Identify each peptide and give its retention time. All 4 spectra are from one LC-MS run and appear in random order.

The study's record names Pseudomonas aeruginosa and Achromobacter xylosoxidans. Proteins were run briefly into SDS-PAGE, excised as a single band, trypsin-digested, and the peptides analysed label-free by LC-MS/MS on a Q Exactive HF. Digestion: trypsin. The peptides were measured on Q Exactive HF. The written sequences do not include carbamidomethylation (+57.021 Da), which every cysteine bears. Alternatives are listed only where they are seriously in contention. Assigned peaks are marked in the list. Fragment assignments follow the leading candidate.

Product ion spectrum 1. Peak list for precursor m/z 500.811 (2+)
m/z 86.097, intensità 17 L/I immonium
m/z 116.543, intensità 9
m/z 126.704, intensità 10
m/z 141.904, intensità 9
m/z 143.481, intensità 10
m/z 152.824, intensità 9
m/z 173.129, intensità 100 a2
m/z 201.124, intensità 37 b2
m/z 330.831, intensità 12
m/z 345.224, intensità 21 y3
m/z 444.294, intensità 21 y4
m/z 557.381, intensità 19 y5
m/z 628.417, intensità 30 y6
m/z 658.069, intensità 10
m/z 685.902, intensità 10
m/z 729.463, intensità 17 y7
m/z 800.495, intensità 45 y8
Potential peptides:
* SLATALVGIR (prob. 99%)
RT: 61.2 min

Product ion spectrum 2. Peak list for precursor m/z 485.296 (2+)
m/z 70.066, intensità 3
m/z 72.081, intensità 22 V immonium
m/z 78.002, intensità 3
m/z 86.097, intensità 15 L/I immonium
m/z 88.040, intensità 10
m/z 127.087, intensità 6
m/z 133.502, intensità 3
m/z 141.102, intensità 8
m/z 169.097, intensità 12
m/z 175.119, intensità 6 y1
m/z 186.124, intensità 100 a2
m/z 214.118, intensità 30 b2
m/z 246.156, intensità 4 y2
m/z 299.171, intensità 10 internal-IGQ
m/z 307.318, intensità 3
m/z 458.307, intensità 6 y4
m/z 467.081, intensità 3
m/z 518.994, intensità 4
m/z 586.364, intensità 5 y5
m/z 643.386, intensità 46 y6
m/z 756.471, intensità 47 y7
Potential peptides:
* NVIGQIVAR (prob. 99%)
RT: 43.0 min

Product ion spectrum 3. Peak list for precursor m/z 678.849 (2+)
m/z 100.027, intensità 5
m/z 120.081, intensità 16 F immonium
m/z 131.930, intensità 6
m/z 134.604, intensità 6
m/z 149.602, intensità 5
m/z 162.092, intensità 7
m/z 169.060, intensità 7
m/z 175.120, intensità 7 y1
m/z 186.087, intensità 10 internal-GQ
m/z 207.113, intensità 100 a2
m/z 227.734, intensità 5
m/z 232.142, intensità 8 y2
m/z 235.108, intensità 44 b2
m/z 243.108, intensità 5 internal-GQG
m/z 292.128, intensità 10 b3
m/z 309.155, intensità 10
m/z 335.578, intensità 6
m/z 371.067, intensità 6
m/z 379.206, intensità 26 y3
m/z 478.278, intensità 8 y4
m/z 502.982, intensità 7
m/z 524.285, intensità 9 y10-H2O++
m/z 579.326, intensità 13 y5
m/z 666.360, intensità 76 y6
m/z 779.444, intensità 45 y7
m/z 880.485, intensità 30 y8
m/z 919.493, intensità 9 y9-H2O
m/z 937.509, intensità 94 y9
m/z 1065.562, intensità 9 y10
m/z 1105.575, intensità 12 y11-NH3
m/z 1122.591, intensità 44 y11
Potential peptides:
* SFGQGTISTVFGR (prob. 99%)
RT: 62.4 min

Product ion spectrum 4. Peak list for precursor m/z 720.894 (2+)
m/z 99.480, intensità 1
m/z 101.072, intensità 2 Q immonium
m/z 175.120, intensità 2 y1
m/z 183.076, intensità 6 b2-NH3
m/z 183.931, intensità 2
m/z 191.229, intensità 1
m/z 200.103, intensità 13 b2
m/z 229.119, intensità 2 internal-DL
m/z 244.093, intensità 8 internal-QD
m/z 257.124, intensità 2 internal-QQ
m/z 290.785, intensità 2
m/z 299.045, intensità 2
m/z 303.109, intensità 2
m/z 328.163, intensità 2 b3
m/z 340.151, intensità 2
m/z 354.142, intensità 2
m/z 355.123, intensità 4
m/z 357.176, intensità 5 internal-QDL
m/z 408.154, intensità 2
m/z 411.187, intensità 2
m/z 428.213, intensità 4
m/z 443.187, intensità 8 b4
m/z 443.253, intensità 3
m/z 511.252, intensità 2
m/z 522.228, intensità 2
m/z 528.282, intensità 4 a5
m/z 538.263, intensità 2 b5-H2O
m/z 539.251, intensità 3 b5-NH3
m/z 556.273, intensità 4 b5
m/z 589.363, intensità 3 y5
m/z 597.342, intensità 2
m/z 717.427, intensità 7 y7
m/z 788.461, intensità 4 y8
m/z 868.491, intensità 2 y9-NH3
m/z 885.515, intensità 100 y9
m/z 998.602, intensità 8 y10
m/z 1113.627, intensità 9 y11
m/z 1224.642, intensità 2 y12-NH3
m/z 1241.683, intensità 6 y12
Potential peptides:
* AQQDLPAGATVTLR (prob. 99%)
RT: 44.9 min